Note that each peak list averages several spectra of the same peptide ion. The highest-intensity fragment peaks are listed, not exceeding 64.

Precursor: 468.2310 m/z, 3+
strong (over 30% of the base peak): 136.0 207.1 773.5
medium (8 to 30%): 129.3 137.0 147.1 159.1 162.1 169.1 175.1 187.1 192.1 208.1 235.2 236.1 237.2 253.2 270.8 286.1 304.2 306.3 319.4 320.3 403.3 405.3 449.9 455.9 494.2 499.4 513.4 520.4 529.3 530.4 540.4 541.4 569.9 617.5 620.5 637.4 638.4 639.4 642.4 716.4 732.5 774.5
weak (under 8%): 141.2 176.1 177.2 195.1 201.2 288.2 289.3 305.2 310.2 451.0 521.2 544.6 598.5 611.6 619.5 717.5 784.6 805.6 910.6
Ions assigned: 175.1 (y1) | 306.3 (y2) | 405.3 (y3) | 520.4 (y4) | 619.5 (y5) | 310.2 (y5++) | 716.4 (y6) | 773.5 (y7) | 910.6 (y8) | 455.9 (y8++) | 513.4 (y9++) | 569.9 (y10++) | 620.5 (y11++) | 288.2 (y2-H2O) | 611.6 (y11-H2O++) | 540.4 (b10-H2O++) | 237.2 (a2) | 136.0 (imm(Y)) | 521.2 (y4 13C) | 717.5 (y6 13C) | 774.5 (y7 13C)
Plausible peptides:
1. YTLDHGPVDVMR (99%)
PTMs: none
Chemical formula: C61H95N17O19S

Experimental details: Organism: Zea mays. How were the ions fragmented? By HCD. The fragment scans are low resolution (about ±0.5 m/z).